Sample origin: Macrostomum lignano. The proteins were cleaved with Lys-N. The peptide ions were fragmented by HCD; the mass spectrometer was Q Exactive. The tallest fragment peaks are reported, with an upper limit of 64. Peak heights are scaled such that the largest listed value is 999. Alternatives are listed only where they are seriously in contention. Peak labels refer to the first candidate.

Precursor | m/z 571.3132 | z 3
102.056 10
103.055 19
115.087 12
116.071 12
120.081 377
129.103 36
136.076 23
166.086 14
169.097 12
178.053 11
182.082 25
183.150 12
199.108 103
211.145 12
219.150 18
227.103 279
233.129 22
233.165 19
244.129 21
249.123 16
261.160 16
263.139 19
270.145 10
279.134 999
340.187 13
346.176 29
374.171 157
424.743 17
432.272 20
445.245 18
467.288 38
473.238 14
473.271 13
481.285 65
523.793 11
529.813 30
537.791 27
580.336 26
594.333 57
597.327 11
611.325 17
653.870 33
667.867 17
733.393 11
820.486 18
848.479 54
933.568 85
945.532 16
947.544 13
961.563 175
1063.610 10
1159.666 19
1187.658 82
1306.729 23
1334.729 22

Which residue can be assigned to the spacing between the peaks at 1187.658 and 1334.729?
The difference is 147.071, which corresponds to phenylalanine (F), residue mass 147.068.

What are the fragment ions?
182.08	y1+
279.13	y2+
432.27	b3+
848.48	b7+
424.74	b7++
961.56	b8+
481.29	b8++
529.81	b9++
1187.66	b10+
594.33	b10++
1334.73	b11+
667.87	b11++
820.49	a7+
933.57	a8+
1159.67	a10+
1306.73	a11+
169.10	internal-PA
183.15	internal-LP-CO
199.11	internal-PE-CO
211.15	internal-LP
227.10	internal-PE
233.17	internal-FL-CO
249.12	internal-TF
261.16	internal-FL
270.15	internal-PAT
340.19	internal-LPE
374.17	internal-PEF
473.24	internal-PEFV
102.06	imm E
120.08	imm F
136.08	imm Y

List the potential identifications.
1. KFRPATFLPEFVPY (confidence 0.99)

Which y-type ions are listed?
y1 and y2.

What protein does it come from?
Leucine-rich repeat protein (A0A1I8HRG4), residues 293 to 306 (not unique: other genes encoding it, 3).